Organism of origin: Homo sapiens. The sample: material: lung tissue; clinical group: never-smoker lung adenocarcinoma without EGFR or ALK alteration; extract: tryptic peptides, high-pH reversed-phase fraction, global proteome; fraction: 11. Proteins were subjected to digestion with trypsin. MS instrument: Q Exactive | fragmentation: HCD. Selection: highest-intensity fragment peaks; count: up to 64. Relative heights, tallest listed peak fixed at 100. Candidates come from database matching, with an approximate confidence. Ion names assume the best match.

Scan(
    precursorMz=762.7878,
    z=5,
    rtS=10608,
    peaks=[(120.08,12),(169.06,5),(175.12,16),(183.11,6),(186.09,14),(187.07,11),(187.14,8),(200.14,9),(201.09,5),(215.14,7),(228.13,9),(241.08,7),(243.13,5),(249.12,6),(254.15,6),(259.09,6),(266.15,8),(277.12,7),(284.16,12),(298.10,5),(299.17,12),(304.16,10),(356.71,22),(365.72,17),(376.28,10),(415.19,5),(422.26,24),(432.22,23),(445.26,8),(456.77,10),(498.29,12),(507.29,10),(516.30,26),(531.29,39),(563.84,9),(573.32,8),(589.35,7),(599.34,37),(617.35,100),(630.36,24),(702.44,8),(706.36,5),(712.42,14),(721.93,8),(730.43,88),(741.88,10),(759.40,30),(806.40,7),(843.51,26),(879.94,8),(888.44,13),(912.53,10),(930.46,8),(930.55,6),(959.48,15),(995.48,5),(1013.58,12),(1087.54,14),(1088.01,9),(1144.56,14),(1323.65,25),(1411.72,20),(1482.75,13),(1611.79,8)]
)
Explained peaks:
175.12: y1
304.16: y2
432.22: y3
531.29: y4
266.15: y4²⁺
630.36: y5
759.40: y6
888.44: y7
959.48: y8
1087.54: y9
1144.56: y10
445.26: b3
516.30: b4
617.35: b5
730.43: b6
843.51: b7
930.55: b8
415.19: y3-NH3
1411.72: y13-CH4SO
1482.75: y14-CH4SO
1611.79: y15-CH4SO
498.29: b4-H2O
599.34: b5-H2O
712.42: b6-H2O
912.53: b8-H2O
1013.58: b9-H2O
589.35: a5
702.44: a6
169.06: internal EG-H2O
186.09: internal AN
187.07: internal EG
187.14: internal TI-CO
200.14: internal NL-CO
201.09: internal EA
215.14: internal TI
228.13: internal NL
241.08: internal EE-H2O
243.13: internal LE
249.12: internal TF
259.09: internal EE
277.12: internal FE
299.17: internal LAN
120.08: imm F
First choice: (+229.16)-ASGATILSTLANLEGEETFEAAM(+15.99)LGQAEEVVQER
Assignment confidence: 90%
Elemental formula: C159[13C]4H266N41[15N]O60S
Calculated mass: 3808.8880 Da
Precursor error: +3.8 ppm
Bond coverage: 16 of 33
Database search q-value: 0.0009
Source protein: T-complex protein 1 subunit alpha (TCP1, P17987)
Organism: Homo sapiens